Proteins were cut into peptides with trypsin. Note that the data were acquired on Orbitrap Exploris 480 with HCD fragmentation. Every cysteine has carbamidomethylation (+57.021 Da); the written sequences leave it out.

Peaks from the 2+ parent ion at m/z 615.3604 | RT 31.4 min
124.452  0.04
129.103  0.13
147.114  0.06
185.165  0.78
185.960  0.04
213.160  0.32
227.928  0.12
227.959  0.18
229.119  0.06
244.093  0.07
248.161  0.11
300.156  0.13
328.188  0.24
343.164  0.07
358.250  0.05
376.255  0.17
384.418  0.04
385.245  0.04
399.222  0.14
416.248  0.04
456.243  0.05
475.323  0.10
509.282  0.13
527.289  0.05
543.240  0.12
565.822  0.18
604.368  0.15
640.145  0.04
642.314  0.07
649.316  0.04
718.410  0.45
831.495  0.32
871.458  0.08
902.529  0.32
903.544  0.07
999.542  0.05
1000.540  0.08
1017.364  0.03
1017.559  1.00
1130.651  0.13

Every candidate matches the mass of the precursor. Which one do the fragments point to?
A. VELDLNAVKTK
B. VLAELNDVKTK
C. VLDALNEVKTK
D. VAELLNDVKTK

Best fit: C

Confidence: 0.99
Assignments:
129.103	y1-H2O
147.114	y1
185.165	a2
213.160	b2
229.119	internal LD
244.093	internal NE
248.161	y2
300.156	internal LDA
328.188	b3
343.164	internal NEV
358.250	y3-H2O
376.255	y3
399.222	b4
416.248	y7^2
456.243	internal LNEV
475.323	y4
509.282	y9^2
565.822	y10^2
604.368	y5
718.410	y6
831.495	y7
902.529	y8
999.542	y9-H2O
1000.540	y9-NH3
1017.559	y9
1130.651	y10